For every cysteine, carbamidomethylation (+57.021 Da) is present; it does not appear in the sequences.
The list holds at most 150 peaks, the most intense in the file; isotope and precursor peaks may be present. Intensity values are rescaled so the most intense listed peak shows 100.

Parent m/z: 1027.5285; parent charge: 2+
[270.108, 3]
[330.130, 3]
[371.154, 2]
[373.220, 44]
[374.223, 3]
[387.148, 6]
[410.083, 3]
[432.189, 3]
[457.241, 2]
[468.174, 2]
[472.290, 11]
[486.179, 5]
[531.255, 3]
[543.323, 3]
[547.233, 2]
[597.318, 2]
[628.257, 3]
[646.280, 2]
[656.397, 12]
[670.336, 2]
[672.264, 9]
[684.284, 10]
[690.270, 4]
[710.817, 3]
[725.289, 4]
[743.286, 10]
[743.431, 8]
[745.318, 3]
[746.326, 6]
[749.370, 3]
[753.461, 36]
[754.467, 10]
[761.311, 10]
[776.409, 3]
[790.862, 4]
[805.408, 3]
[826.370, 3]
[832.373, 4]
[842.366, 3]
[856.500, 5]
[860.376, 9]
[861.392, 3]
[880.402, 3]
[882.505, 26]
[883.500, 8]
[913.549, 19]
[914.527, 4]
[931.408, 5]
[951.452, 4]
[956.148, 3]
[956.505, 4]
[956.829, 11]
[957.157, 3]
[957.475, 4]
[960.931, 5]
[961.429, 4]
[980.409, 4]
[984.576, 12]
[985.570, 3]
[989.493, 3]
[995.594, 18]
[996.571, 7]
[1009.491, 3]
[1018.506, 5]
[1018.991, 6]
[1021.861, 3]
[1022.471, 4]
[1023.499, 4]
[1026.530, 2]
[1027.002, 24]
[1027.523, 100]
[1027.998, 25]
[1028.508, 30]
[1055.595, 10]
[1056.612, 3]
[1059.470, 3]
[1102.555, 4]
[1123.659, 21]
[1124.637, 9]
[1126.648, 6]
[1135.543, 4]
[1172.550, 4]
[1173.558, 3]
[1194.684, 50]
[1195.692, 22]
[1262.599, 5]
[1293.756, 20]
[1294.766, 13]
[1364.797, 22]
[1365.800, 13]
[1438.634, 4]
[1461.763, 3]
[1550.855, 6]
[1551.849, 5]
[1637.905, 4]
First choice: DDVSSWAVAQLEPLAVPTR
Est. probability: 99%
Explained intensity: 49%
Observed mass: 2053.042 Da
Residues whose order the peaks leave open: D1-V3, P17-R19
Matched peaks:
373.220,y_3
472.290,y_4
543.323,y_5
656.397,y_6
753.461,y_7
882.505,y_8
995.594,y_9
1123.659,y_10
1194.684,y_11
1293.756,y_12
1364.797,y_13
1550.855,y_14
1637.905,y_15
330.130,b_3
690.270,b_6
761.311,b_7
860.376,b_8
931.408,b_9
1059.470,b_10
1172.550,b_11
486.179,b_5-H2O
672.264,b_6-H2O
743.286,b_7-H2O
842.366,b_8-H2O
432.189,SSWA internal
374.223,y_3 isotope
754.467,y_7 isotope
883.500,y_8 isotope
1173.558,b_11 isotope
1195.692,y_11 isotope
1294.766,y_12 isotope
1365.800,y_13 isotope
1551.849,y_14 isotope

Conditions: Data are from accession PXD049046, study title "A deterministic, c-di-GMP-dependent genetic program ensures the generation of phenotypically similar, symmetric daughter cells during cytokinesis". Source species: Myxococcus xanthus. Sample conditions: material: cells; treatment: biotin 100 µM and cephalexin 35 µg/ml; time: 4 h; medium: 1% CTT liquid medium; extract: streptavidin enrichment of biotinylated proteins, on-bead tryptic digest. Peptides were produced with trypsin as the protease. These are HCD spectra acquired on Orbitrap Exploris 480.